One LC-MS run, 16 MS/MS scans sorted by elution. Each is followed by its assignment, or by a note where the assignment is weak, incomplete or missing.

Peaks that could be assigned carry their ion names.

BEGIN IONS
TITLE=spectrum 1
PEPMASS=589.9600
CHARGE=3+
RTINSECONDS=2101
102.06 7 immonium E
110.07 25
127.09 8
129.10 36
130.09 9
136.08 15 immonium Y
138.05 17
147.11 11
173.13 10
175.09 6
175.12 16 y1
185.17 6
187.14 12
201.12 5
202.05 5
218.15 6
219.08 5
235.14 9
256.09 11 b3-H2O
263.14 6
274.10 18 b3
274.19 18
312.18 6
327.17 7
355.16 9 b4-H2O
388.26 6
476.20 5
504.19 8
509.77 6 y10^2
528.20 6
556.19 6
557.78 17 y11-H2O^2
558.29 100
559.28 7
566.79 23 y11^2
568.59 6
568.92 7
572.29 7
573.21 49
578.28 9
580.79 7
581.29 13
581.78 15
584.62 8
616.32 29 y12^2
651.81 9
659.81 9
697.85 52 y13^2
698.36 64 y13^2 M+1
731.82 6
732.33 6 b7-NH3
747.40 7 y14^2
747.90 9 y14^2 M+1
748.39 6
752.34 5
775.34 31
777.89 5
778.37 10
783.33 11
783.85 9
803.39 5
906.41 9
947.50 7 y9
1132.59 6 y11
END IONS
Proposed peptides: {"GDTVYVNAGEDKGKTGR with an M+1 precursor": 0.90}
Theoretical neutral mass: 1765.8595 Da

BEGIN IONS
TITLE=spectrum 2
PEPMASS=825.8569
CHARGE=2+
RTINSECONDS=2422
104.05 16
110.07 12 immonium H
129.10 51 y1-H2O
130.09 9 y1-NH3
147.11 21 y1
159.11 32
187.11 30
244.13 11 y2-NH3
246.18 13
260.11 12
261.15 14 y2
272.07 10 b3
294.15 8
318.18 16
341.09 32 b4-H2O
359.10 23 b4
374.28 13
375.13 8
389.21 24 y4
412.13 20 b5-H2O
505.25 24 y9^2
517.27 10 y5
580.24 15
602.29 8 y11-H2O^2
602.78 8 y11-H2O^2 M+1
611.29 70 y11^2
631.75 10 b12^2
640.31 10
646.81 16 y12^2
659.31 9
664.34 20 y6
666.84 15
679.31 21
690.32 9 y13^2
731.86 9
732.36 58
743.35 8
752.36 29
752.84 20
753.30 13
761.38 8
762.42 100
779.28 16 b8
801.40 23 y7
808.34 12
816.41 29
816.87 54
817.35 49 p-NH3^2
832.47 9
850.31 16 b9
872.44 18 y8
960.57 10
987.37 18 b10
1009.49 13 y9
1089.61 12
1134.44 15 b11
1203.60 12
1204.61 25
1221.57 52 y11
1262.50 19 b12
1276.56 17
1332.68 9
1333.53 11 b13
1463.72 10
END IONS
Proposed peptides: {"C[+39.9949]GASAPDHAHFQAGNK": 0.70}

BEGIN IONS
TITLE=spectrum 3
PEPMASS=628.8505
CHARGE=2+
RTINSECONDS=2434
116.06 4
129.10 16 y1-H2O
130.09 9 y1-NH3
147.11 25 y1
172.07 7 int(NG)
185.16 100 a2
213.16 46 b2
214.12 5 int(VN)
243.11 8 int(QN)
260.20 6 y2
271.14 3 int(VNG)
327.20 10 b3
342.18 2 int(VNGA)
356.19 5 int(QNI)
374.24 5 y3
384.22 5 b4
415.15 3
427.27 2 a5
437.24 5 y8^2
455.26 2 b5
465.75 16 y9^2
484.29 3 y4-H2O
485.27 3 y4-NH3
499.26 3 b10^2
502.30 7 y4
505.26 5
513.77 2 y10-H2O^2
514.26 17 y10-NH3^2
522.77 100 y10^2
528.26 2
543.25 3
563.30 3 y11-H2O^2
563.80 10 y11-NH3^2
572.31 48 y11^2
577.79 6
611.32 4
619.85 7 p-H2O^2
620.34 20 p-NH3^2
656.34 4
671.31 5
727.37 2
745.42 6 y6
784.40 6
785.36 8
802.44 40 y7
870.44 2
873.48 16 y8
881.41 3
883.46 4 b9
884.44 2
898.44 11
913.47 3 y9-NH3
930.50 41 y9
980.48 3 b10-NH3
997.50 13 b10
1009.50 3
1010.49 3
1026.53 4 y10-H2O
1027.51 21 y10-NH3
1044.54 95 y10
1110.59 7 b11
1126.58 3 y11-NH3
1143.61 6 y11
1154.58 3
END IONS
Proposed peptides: {"IVNGAGDKQNIK": 0.99}
Theoretical neutral mass: 1255.6884 Da

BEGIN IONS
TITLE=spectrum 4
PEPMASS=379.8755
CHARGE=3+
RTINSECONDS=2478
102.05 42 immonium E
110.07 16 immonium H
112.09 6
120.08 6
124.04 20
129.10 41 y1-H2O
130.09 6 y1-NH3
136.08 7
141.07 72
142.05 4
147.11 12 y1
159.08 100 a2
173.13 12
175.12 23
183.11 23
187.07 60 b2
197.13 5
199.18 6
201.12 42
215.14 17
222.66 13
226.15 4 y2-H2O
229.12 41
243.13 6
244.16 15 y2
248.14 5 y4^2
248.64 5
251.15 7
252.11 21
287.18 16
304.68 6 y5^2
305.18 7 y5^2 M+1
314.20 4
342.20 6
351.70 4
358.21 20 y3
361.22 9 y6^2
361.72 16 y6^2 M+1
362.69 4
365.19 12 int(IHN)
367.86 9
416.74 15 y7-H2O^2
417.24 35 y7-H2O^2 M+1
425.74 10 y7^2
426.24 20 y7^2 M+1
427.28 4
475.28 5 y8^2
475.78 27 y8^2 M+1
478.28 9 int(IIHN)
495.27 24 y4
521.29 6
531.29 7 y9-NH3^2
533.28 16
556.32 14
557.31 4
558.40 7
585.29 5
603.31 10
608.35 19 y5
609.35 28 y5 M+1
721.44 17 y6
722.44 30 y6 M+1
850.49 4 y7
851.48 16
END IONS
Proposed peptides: {"GEVEIIHNPK with an M+2 precursor": 0.99}
Theoretical neutral mass: 1134.6033 Da

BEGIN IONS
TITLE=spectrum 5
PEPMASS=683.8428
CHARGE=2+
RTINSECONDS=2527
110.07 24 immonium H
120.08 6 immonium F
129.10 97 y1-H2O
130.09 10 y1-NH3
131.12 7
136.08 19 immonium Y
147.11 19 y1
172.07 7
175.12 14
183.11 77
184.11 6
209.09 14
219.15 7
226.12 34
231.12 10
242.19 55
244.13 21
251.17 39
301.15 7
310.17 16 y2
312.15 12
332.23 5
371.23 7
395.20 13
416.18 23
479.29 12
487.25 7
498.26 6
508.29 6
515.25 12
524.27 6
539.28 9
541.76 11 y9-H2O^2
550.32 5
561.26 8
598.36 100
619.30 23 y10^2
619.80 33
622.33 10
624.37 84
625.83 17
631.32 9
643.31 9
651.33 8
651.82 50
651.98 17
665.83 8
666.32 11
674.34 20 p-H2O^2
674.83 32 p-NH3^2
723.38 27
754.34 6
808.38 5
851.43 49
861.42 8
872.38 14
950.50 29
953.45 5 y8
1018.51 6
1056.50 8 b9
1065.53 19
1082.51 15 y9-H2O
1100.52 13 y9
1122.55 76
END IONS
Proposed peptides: {"KHFDQALTDYK with an M+1 precursor": 0.75}

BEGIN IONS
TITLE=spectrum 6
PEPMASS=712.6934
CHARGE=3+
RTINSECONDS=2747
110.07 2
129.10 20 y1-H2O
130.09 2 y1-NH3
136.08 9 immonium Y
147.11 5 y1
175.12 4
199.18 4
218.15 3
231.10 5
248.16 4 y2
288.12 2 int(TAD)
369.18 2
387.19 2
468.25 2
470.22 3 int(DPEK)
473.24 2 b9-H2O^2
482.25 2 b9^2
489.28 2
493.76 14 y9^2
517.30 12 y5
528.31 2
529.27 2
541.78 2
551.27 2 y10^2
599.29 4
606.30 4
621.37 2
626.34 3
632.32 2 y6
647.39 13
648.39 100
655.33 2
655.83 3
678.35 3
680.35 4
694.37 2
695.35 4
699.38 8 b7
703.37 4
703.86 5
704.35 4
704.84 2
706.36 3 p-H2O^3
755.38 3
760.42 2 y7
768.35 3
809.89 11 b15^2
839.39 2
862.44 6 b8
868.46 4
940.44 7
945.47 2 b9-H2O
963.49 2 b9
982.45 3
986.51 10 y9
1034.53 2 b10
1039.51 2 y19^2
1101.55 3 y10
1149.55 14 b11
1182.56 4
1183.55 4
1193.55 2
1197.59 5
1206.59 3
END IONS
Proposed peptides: {"GTRVDGIYTADPEKDPTATK with an M+1 precursor": 0.99}
Theoretical neutral mass: 2134.0542 Da

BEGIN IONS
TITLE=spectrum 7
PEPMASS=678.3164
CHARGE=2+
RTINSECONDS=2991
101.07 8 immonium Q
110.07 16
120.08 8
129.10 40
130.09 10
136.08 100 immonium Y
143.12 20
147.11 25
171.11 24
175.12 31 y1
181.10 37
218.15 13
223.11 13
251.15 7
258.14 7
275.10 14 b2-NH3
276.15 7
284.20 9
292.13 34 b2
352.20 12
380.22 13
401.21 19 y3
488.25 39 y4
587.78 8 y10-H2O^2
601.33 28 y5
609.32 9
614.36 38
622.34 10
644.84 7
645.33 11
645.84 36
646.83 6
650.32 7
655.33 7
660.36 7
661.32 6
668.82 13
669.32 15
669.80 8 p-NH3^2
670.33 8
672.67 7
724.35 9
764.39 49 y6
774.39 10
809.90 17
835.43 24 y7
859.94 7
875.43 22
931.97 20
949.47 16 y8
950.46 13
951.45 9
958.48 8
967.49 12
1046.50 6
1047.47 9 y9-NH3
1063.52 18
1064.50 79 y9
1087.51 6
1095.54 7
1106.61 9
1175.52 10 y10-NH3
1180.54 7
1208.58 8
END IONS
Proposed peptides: {"YQN[+0.9840]NAYLSPER": 0.65, "YQNN[+0.9840]AYLSPER": 0.35}
The site of the modification is ambiguous.

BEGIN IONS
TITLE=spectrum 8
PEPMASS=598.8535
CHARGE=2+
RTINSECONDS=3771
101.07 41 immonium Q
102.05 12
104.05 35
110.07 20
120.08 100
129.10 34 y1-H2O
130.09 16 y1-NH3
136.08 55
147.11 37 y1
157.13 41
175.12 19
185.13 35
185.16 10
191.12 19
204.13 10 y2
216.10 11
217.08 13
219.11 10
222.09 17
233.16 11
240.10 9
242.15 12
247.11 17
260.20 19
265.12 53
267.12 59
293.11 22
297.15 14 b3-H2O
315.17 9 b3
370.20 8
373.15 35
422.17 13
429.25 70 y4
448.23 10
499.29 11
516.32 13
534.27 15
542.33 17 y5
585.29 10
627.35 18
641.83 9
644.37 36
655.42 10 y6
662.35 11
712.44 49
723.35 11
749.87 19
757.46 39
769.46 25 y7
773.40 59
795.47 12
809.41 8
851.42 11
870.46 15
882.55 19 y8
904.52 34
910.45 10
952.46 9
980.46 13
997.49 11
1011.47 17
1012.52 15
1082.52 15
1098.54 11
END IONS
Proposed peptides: {"VSQLNLLPQGK": 0.99}
Theoretical neutral mass: 1195.6925 Da

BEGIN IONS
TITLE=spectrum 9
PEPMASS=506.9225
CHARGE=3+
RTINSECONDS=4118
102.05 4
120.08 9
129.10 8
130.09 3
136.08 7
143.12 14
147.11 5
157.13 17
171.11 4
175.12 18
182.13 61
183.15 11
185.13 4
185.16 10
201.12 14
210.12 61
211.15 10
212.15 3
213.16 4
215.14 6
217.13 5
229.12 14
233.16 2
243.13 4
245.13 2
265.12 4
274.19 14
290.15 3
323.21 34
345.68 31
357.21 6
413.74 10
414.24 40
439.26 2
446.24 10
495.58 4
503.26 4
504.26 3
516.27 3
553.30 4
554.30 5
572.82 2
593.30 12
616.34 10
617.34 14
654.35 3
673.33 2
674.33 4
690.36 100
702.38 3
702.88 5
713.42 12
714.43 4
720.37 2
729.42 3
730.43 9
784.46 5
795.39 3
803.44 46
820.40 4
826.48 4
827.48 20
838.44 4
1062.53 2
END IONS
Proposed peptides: not identified

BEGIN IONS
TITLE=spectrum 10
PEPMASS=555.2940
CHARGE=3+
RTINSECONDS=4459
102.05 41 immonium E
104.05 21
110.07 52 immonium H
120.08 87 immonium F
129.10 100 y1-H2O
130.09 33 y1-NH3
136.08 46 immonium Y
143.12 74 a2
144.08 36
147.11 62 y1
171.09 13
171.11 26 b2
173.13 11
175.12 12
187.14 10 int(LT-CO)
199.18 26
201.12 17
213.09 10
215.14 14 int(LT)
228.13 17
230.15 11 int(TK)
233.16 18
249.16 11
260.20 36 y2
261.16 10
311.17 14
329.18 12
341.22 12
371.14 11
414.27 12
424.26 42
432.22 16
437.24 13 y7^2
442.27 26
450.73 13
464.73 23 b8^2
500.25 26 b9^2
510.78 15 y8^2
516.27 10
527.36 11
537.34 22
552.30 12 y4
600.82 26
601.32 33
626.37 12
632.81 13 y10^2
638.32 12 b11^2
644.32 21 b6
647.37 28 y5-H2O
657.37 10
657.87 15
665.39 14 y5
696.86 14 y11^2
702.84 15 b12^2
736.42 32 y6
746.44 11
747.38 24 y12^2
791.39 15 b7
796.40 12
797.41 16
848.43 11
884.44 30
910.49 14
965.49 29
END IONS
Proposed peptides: {"GLTKEDFHAIYELK": 0.99}
Theoretical neutral mass: 1662.8617 Da

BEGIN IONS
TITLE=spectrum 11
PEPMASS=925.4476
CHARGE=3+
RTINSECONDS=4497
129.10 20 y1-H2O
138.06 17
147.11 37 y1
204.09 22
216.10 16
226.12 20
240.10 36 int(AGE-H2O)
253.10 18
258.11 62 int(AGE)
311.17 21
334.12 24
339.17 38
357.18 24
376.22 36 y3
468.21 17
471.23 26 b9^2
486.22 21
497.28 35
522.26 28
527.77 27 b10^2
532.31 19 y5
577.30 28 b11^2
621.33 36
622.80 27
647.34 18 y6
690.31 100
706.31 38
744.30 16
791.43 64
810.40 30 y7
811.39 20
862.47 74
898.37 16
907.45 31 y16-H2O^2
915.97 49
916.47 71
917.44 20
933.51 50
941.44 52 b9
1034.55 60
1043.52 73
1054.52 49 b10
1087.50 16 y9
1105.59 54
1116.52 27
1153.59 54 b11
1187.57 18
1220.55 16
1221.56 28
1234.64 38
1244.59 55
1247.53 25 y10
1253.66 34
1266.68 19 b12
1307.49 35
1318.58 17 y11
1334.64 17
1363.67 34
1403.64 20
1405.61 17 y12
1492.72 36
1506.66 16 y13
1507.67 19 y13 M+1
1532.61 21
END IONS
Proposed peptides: {"RVNQAAGEDLVLTSAC[+57.0215]NYYDGVTQK with an M+2 precursor": 0.99}
Theoretical neutral mass: 2771.3185 Da

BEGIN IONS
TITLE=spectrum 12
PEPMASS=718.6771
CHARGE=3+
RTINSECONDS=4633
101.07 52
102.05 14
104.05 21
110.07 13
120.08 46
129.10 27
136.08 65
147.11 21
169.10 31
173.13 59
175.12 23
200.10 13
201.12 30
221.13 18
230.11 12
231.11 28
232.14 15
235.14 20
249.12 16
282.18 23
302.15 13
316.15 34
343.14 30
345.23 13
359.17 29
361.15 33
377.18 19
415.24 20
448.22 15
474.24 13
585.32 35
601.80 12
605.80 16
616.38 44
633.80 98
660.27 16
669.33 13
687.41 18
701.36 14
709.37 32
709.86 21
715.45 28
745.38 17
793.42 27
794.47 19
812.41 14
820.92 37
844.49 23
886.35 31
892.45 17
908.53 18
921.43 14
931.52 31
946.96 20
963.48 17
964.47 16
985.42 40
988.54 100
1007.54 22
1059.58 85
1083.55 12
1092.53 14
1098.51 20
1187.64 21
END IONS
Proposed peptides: not identified

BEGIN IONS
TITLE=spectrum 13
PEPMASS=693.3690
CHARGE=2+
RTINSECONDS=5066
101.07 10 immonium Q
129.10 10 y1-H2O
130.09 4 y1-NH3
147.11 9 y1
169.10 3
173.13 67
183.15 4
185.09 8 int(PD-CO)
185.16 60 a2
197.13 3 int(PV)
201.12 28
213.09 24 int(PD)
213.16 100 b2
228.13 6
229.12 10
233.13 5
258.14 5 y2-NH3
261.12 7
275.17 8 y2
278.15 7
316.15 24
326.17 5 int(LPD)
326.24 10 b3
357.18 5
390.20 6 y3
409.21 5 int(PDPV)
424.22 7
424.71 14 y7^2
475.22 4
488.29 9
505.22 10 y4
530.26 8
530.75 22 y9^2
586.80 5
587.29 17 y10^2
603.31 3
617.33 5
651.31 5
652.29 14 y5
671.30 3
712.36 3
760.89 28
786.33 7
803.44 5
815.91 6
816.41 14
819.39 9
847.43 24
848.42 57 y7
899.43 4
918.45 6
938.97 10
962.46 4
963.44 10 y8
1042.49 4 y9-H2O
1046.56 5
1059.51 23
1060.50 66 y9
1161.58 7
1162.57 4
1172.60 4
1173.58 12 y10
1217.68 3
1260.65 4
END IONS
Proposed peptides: {"VILPDPVFN[+0.9840]DQK": 0.99}
Theoretical neutral mass: 1384.7238 Da

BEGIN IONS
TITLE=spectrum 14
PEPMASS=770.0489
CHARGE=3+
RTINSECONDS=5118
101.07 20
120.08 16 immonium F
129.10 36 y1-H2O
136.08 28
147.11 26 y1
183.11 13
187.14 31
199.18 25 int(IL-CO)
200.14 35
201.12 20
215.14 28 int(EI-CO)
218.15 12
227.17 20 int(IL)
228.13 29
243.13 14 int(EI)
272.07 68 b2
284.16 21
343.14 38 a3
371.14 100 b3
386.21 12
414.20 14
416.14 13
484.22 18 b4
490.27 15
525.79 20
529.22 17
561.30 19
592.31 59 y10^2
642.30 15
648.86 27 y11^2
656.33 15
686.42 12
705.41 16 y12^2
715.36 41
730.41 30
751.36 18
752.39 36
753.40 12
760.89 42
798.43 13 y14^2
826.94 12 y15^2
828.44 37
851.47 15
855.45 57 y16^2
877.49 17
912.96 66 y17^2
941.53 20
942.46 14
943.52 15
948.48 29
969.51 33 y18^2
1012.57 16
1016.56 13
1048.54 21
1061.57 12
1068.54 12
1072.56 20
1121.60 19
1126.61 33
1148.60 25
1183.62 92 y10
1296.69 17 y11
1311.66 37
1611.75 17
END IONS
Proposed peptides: {"C[+57.0215]Q[-17.0265]VLDGGGEILPSEVPHFSRK": 0.75}

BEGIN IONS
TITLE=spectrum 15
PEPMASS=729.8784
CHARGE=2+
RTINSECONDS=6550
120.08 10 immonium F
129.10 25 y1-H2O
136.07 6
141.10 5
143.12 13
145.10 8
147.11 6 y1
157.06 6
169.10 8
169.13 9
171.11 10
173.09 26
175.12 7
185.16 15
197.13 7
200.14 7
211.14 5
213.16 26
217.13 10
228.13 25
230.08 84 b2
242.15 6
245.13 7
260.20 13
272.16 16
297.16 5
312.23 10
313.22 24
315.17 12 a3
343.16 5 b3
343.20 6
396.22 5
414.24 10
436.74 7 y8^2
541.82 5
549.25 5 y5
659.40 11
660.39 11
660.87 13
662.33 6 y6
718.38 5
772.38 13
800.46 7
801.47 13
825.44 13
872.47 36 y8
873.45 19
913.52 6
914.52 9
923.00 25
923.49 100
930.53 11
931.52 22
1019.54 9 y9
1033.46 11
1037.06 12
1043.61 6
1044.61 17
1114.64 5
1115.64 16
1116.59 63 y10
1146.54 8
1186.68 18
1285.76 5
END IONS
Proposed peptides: {"NN[+0.9840]LPFPLIADTDK": 0.60, "N[+0.9840]NLPFPLIADTDK": 0.40}
The site of the modification is ambiguous.

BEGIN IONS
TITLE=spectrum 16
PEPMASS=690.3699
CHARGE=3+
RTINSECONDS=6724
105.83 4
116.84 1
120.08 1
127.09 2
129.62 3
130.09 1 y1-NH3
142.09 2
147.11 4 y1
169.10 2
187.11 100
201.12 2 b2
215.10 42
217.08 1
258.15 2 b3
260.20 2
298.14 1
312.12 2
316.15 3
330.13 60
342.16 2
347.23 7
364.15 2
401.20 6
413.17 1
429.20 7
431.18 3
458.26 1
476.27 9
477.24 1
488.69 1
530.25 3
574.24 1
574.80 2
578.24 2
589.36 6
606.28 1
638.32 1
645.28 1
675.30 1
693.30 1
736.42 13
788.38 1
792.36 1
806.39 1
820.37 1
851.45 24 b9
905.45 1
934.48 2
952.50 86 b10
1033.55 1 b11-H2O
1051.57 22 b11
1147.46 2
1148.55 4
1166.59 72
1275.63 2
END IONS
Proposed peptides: {"VTGSGGVRHTVILDRENEK with an M+2 precursor": 0.40}

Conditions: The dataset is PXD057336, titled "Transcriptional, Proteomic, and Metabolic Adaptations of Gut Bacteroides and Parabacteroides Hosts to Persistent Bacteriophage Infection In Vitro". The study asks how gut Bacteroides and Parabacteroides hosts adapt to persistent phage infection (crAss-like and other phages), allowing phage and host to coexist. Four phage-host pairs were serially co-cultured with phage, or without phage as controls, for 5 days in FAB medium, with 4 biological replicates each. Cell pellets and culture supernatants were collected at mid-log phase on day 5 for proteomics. Enzyme: trypsin. Precursors were fragmented using HCD; instrument: Orbitrap Exploris 480.